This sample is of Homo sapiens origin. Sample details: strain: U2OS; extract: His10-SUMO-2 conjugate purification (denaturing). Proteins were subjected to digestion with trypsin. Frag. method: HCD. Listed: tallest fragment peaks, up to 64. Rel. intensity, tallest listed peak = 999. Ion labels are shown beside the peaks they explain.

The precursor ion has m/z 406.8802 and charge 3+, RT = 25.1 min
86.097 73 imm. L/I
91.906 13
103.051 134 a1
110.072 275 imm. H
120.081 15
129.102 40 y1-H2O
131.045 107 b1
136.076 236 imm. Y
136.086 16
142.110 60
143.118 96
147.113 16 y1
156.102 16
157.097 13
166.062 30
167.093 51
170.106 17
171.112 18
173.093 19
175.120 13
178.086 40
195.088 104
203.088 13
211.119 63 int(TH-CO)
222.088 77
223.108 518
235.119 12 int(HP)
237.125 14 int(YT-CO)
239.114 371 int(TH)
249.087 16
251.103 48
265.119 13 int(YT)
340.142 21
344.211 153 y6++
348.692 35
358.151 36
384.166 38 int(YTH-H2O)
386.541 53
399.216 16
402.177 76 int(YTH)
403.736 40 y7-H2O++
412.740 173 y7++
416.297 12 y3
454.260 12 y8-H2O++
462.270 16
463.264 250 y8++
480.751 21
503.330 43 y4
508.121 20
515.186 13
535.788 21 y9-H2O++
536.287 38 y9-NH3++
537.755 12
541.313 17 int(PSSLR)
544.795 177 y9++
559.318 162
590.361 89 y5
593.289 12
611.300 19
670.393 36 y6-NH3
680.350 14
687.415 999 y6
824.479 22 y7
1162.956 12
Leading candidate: [Carbamyl]-SYTHPSSLRK
Reliability: secure
Lower-ranked matches: none
Modified residues: carbamylation on the N-terminus | Elemental formula: C52H83N17O17 | Theoretical neutral mass: 1217.6153 Da | Precursor error: +2.9 ppm | Cleavages seen: 8 of 9 | Residues whose order the peaks leave open: L8-R9